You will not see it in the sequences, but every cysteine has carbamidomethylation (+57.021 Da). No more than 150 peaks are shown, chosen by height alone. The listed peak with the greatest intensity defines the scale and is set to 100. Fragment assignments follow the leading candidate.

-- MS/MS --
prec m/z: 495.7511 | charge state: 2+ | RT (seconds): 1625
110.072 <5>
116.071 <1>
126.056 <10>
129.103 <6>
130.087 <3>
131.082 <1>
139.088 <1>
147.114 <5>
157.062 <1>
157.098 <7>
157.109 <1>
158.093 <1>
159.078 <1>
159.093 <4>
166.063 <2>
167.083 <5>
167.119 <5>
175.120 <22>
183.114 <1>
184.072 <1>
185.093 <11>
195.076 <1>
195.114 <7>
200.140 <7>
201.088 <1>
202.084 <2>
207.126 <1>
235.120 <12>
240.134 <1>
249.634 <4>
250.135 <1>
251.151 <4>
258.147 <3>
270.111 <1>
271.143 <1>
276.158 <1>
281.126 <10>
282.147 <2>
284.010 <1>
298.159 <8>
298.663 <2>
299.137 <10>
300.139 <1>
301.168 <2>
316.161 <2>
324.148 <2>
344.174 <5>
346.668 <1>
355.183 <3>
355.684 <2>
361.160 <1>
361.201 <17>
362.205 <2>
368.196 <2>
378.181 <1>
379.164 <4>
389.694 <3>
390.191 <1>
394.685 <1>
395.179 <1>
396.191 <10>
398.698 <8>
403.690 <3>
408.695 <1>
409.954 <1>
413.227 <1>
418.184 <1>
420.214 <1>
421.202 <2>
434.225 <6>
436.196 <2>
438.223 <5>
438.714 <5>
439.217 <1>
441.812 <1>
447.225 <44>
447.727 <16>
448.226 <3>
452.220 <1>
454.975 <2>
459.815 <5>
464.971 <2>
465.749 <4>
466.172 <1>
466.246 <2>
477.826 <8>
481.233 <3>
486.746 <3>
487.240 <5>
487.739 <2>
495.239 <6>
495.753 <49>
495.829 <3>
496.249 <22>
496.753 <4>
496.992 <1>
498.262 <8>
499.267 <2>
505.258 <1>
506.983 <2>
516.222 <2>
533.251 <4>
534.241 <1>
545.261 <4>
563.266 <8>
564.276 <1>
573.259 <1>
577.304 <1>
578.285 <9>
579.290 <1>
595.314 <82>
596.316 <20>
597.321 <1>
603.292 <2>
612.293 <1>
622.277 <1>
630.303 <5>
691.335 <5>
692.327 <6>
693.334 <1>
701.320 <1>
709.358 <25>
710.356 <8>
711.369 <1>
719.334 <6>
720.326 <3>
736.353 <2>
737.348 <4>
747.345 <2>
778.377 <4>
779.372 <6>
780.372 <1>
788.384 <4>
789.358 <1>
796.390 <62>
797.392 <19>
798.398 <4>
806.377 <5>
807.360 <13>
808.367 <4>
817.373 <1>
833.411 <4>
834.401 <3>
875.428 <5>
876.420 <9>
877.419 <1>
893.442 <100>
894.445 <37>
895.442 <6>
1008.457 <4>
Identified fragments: 175.120 = y(1); 361.201 = y(2); 498.262 = y(3); 595.314 = y(4); 298.159 = y(4)++; 709.358 = y(5); 355.183 = y(5)++; 796.390 = y(6); 398.698 = y(6)++; 893.442 = y(7); 447.225 = y(7)++; 195.114 = b(2); 282.147 = b(3); 396.191 = b(4); 630.303 = b(6); 408.695 = b(7)++; 157.109 = y(1)-H2O; 158.093 = y(1)-NH3; 344.174 = y(2)-NH3; 481.233 = y(3)-NH3; 577.304 = y(4)-H2O; 578.285 = y(4)-NH3; 692.327 = y(5)-NH3; 346.668 = y(5)-NH3++; 778.377 = y(6)-H2O; 389.694 = y(6)-H2O++; 875.428 = y(7)-H2O; 876.420 = y(7)-NH3; 438.223 = y(7)-H2O++; 438.714 = y(7)-NH3++; 378.181 = b(4)-H2O; 379.164 = b(4)-NH3; 612.293 = b(6)-H2O; 167.119 = a(2); 368.196 = a(4); 486.746 = p-H2O++; 487.240 = p-NH3++; 495.753 = p++; 157.098 = int PS-CO; 167.083 = int PS-H2O; 184.072 = int SN-H2O; 185.093 = int PS; 202.084 = int SN; 207.126 = int PH-CO; 235.120 = int PH; 281.126 = int PSN-H2O; 299.137 = int PSN; 324.148 = int HW; 421.202 = int PHW; 436.196 = int SNPH; 533.251 = int PSNPH; 719.334 = int PSNPHW; 110.072 = Imm-H; 159.093 = Imm-W; 298.663 = y(4)++ M+1; 300.139 = int PSN M+1; 355.684 = y(5)++ M+1; 362.205 = y(2) M+1; 390.191 = y(6)-H2O++ M+1; 439.217 = y(7)-NH3++ M+1; 447.727 = y(7)++ M+1; 448.226 = y(7)++ M+2; 487.739 = p-NH3++ M+1; 496.249 = p++ M+1; 496.753 = p++ M+2; 499.267 = y(3) M+1; 579.290 = y(4)-NH3 M+1; 596.316 = y(4) M+1; 597.321 = y(4) M+2; 693.334 = y(5)-NH3 M+1; 710.356 = y(5) M+1; 797.392 = y(6) M+1; 798.398 = y(6) M+2; 877.419 = y(7)-NH3 M+1; 894.445 = y(7) M+1; 895.442 = y(7) M+2
Ranking:
1) PPSNPHWR - 0.99
PTMs: none
Elemental formula: C45H63N15O11
Precursor error: +4.5 ppm
Intensity explained: 79%
Bond coverage: 7 of 7
Protein's organism: Homo sapiens
Measured neutral mass: 989.488 Da

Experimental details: The sample was prepared from Homo sapiens. Precursors were fragmented using HCD.